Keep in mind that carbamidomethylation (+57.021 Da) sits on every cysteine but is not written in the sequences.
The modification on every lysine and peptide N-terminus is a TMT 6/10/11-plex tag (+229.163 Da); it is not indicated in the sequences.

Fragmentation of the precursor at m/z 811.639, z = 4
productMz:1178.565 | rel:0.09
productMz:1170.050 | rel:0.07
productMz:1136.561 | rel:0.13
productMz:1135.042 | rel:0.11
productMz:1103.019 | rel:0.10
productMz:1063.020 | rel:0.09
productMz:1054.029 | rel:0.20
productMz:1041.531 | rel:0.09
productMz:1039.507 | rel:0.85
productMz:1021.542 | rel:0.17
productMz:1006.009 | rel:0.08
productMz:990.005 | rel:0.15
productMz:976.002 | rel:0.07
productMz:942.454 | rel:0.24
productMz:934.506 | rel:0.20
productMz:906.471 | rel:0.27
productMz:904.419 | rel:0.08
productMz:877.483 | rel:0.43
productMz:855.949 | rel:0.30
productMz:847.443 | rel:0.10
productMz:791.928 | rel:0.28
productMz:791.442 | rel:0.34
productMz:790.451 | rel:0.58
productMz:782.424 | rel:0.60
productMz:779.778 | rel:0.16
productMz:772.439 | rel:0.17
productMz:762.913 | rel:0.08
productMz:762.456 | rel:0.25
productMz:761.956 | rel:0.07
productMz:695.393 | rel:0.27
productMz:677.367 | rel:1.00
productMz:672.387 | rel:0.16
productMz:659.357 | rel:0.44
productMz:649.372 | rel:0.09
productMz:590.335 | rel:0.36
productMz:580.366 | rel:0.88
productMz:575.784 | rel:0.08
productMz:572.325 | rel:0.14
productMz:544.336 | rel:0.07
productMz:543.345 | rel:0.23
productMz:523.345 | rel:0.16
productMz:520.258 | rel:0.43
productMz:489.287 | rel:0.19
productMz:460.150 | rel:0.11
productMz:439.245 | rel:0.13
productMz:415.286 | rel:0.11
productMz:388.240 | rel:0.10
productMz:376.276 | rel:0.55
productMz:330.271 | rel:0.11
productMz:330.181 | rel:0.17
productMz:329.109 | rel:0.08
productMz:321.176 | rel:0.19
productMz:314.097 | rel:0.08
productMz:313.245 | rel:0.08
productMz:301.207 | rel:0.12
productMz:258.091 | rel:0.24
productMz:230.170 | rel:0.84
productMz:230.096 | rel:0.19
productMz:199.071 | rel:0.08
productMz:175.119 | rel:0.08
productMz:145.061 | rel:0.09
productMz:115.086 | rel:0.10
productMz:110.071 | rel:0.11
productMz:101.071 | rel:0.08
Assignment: ASTTSLSGSDS(+79.97)ETEGKQPCSDGFK
P(correct): 90%
Alternatives: ASTTSLSGSDSET(+79.97)EGKQPCSDGFK [5%]
The fragments leave the site open.
PTMs: phosphorylation on S11
Formula: C123[13C]12H219N31[15N]3O53PS
Calculated monoisotopic mass: 3242.5259 Da
Intensity explained: 81%
Cleavages seen: 20 of 23
Taxon: Rattus norvegicus
Residues the ladder does not order: S11-E12, E14-G15, K16-Q17
Matched peaks, assuming the first: 101.071 is imm(Q) | 145.061 is int. SG | 230.096 is int. PC-CO | 230.170 is cleaved tag | 258.091 is int. PC | 301.207 is b(1) | 376.276 is y(1) | 388.240 is b(2) | 415.286 is int. GK | 460.150 is int. PCSD | 489.287 is b(3) | 520.258 is y(7)^2 | 523.345 is y(2) | 543.345 is int. GKQ | 572.325 is b(4)-H2O | 580.366 is y(3) | 590.335 is b(4) | 649.372 is a(5) | 659.357 is b(5)-H2O | 672.387 is int. EGKQ | 677.367 is b(5) | 695.393 is y(4) | 762.456 is a(6) | 762.913 is y(9)^2 | 772.439 is b(6)-H2O | 782.424 is y(5) | 790.451 is b(6) | 855.949 is y(11)^2 | 877.483 is b(7) | 906.471 is y(12)^2 | 934.506 is b(8) | 942.454 is y(6) | 990.005 is b(16)-H3PO4^2 | 1021.542 is b(9) | 1039.507 is y(7) | 1054.029 is b(17)-H3PO4^2 | 1063.020 is y(15)-H3PO4^2 | 1103.019 is b(17)^2 | 1135.042 is y(17)-H3PO4^2 | 1136.561 is b(10) | 1178.565 is y(18)-H3PO4^2

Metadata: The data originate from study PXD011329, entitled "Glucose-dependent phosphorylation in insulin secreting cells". The sample comes from Rattus norvegicus. Recorded for this sample: strain: INS-1E; material: cell lysate; medium: Krebs-Ringer bicarbonate HEPES buffer; extract: TiO2 phosphopeptide-enriched; multiplexed conditions: high glucose 16.7 mM and low glucose 2.5 mM at 5, 30 and 60 min. The digest was prepared with trypsin. Instrument: LTQ Orbitrap Elite.